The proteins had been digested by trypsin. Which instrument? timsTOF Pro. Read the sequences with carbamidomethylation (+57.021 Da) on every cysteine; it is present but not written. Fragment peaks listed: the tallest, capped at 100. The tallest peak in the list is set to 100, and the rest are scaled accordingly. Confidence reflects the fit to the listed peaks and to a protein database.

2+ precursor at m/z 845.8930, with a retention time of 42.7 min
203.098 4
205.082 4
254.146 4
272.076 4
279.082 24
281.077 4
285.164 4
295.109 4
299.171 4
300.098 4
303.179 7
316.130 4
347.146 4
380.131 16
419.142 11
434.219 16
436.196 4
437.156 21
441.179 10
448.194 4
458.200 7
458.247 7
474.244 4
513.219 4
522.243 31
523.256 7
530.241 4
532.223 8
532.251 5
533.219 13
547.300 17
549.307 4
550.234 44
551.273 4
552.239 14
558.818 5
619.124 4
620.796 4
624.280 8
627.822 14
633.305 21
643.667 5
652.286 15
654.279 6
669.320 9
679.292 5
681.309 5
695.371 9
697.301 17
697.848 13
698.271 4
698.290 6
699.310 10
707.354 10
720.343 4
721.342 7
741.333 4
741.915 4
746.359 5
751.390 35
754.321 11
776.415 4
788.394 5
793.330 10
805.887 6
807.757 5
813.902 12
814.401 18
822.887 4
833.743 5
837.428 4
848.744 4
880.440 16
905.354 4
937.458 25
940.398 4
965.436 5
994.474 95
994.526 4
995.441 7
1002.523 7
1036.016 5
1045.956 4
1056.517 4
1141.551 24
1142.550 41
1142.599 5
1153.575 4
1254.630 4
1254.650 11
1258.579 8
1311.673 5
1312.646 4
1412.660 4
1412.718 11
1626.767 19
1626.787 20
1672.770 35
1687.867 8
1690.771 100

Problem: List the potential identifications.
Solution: M(+15.99)MTGLFGGEGFIMQR
Confidence: 0.85
Not ruled out: MM(+15.99)TGLFGGEGFIMQR [0.15]

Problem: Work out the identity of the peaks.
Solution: b2 = 279.082, y2 = 303.179, b3-CH4SO = 316.130, b3 = 380.131, b4-H2O = 419.142, y3 = 434.219, b4 = 437.156, a5 = 522.243, b5-H2O = 532.223, y4 = 547.300, b5 = 550.234, y11++ = 627.822, b6-CH4SO = 633.305, b6-H2O = 679.292, b6 = 697.301, y13-H2O++ = 697.848, y6 = 751.390, b7 = 754.321, b8-H2O = 793.330, y7 = 880.440, y8 = 937.458, b9 = 940.398, y9 = 994.474, y10 = 1141.551, y11 = 1254.630, y12 = 1311.673, y13 = 1412.718, prec = 1690.771

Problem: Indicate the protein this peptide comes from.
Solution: AIM24 family protein (CCNA_01172, A0A0H3C5S8), residues 154 to 168.